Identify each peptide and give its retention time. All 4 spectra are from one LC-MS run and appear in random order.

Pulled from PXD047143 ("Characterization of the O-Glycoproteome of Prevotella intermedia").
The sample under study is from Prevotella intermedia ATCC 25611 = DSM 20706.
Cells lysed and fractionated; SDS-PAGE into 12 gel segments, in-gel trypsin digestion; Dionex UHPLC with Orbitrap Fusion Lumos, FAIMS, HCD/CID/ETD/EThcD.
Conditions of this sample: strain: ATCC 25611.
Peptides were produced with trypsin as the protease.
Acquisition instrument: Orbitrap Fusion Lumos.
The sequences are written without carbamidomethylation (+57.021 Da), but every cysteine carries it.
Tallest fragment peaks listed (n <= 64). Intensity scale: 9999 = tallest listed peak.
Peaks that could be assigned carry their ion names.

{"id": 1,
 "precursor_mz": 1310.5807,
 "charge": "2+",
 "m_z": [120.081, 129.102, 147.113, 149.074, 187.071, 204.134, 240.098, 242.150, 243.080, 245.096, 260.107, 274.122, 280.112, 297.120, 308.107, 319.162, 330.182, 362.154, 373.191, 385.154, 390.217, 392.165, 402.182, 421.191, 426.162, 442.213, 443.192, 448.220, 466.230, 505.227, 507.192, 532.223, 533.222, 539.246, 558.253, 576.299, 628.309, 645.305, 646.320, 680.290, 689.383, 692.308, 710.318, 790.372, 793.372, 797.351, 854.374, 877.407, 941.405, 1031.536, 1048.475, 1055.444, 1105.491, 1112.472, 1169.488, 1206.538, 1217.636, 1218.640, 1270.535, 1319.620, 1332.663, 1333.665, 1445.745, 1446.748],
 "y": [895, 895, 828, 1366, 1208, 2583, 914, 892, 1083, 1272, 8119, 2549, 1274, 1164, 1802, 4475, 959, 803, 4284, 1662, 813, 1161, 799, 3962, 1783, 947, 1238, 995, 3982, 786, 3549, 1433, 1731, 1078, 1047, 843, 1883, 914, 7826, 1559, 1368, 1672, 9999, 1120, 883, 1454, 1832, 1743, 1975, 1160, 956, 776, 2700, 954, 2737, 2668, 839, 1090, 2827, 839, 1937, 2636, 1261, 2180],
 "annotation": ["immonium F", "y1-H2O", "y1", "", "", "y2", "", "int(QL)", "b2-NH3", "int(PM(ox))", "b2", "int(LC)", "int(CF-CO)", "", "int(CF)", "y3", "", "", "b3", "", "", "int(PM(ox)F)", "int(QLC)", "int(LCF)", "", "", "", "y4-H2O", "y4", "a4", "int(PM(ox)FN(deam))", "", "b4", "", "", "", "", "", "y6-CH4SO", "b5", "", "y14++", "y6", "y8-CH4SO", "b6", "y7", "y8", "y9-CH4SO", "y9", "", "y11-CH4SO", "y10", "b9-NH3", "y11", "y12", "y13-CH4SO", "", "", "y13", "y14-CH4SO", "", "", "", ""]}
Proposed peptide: MQLCFLTNNDITGGNSGSPM(ox)FN(deam)GK
How sure: fairly high
Could also be: MQLCFLTNNDITGGNSGSP(ox)MFN(deam)GK, very low
Elution time: 48.0 minutes

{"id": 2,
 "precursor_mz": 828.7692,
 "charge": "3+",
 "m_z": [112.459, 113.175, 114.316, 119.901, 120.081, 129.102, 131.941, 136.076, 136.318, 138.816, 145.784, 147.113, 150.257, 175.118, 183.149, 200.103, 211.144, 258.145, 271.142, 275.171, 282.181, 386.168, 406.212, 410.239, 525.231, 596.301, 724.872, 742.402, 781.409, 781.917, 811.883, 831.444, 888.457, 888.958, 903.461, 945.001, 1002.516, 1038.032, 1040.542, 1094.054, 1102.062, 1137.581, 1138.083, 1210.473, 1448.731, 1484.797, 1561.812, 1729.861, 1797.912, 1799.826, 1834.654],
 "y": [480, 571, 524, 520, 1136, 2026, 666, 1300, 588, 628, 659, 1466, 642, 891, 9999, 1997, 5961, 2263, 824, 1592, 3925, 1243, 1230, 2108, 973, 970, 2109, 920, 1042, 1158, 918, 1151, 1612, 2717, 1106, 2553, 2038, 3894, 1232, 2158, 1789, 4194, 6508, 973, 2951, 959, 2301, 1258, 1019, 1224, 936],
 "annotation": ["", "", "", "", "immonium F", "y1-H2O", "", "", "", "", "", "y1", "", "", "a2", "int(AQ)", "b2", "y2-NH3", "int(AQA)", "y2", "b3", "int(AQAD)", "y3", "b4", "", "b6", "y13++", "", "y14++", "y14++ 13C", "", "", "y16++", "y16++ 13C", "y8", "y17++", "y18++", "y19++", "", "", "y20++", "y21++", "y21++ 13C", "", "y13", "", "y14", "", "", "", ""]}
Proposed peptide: PIAQADIDVLGGQFRPVTEAMQK
How sure: high
Could also be: none
Elution time: 44.9 minutes

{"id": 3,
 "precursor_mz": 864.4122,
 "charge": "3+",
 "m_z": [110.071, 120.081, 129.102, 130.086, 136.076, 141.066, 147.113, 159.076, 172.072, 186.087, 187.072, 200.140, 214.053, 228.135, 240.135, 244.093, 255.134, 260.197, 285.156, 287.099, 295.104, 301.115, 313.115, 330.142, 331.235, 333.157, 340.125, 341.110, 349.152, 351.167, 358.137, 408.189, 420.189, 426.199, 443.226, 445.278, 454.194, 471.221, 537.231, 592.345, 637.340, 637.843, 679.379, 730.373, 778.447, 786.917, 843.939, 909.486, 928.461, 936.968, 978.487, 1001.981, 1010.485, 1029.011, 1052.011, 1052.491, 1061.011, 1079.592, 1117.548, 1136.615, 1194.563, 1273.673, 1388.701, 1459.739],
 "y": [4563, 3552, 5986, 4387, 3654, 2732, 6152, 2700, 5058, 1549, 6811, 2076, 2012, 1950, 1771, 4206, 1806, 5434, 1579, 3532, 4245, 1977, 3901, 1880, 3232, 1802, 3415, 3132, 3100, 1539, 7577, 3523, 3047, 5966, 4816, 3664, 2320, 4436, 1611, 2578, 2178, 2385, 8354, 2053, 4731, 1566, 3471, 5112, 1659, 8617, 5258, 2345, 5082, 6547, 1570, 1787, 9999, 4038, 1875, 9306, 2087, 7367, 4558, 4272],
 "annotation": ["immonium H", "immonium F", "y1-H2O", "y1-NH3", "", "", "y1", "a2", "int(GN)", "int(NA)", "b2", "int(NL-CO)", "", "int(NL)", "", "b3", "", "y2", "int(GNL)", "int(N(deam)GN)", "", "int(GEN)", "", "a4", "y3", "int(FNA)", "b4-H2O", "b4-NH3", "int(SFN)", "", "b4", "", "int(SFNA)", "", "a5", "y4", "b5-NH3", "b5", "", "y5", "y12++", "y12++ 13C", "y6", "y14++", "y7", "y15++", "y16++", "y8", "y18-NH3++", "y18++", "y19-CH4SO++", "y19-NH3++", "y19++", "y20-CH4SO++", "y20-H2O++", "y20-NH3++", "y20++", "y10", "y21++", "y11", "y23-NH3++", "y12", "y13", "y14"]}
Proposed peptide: AN(deam)GNLTM(ox)GENLADHGGLMVSFNALK
How sure: fairly high
Could also be: none
Elution time: 44.2 minutes

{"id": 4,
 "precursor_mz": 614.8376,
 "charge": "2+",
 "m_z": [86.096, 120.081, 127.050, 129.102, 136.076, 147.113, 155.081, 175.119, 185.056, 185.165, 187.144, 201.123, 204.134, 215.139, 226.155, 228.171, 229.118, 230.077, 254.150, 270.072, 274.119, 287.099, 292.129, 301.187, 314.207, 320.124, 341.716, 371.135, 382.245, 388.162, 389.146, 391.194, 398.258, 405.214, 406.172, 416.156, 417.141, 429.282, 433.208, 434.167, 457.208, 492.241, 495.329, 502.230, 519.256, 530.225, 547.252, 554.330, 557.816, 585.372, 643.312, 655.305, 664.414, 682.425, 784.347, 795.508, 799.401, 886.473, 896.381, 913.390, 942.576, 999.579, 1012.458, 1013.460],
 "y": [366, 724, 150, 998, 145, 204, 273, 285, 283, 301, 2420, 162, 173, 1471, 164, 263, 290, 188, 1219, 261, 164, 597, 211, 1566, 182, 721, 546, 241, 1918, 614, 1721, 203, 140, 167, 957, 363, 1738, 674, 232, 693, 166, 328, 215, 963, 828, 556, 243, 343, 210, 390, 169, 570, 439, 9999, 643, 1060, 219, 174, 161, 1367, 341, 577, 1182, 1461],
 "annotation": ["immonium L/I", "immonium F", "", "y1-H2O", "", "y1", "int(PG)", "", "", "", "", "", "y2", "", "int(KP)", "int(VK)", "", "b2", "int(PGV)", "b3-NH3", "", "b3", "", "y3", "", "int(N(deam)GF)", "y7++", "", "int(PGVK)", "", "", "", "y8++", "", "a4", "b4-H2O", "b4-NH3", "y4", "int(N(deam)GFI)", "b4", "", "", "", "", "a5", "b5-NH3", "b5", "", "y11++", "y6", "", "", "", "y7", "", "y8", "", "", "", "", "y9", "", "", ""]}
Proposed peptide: NN(deam)GFIPGVKPGK
How sure: high
Could also be: none
Elution time: 28.9 minutes